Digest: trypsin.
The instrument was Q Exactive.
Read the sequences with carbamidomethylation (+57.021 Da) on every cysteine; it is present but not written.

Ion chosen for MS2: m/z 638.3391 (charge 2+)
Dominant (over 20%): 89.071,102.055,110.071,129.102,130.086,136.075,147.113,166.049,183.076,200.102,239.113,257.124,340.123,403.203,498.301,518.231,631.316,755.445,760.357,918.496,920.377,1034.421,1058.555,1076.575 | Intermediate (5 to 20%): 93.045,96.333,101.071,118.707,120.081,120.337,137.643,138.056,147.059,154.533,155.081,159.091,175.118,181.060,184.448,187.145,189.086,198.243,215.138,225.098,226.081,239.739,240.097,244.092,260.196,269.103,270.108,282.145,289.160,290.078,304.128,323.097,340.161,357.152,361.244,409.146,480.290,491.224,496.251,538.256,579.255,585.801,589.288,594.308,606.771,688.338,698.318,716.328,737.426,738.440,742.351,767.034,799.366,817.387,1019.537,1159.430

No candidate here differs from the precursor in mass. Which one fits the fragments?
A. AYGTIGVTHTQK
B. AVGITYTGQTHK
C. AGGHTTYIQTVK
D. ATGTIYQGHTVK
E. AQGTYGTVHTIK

Select E (AQGTYGTVHTIK). Count of matched b and y ions: 1 for A, 1 for B, 1 for C, 1 for D and 9 for E.

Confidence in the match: 0.99
Ion assignments:
ion	m/z
imm Q	101.07
imm H	110.07
y1-H2O	129.10
y1-NH3	130.09
imm Y	136.08
y1	147.11
b2-NH3	183.08
int. TI-CO	187.15
b2	200.10
int. TI	215.14
b3-H2O	239.11
b3-NH3	240.10
b3	257.12
y2	260.20
b4-H2O	340.16
y3	361.24
y4-H2O	480.29
y4	498.30
y11-NH3^2+	594.31
y7-H2O	737.43
y7	755.45
b8-H2O	760.36
y8	918.50
y10-H2O	1058.56
y10	1076.58